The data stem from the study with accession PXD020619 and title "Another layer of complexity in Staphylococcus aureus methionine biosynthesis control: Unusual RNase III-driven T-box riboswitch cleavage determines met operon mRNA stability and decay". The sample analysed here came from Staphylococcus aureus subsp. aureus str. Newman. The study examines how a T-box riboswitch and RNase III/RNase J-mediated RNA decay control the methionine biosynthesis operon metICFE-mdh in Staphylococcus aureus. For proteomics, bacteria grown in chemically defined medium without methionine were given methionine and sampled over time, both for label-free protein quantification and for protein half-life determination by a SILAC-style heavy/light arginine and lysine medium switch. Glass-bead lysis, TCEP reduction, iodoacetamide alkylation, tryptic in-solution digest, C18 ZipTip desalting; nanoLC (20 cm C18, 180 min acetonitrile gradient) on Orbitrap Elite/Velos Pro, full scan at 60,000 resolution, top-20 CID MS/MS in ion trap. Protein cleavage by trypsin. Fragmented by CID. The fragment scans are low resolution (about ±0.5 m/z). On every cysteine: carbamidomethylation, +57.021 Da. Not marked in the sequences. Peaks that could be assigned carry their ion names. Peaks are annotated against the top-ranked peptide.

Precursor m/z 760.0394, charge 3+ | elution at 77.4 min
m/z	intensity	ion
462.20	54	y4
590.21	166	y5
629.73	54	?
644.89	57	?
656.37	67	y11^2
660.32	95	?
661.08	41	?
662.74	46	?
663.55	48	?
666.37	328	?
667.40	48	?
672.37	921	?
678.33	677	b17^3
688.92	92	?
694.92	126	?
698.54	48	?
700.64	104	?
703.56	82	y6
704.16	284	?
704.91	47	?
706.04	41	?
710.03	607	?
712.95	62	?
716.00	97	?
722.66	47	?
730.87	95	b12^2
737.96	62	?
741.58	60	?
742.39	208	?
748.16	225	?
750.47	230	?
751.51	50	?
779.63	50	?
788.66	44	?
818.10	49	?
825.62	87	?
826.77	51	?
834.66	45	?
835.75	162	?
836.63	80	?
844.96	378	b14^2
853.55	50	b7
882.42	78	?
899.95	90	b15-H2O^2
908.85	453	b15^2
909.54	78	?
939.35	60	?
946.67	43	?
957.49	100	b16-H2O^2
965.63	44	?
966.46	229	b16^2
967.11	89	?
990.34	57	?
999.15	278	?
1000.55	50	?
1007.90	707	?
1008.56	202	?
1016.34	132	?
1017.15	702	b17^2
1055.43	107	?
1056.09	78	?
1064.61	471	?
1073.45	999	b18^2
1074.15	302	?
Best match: EEK(+8)TEDINQTK(+8)QDIQDTLN (99%)
Modifications: a heavy SILAC label on K3 and a heavy SILAC label on K11 | Molecular formula: C80[13C]12H152N22[15N]4O40 | Theoretical neutral mass: 2277.0943 Da | Mass error: +0.9 ppm | Explained intensity: 36% | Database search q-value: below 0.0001 | Observed mass: 2277.096 Da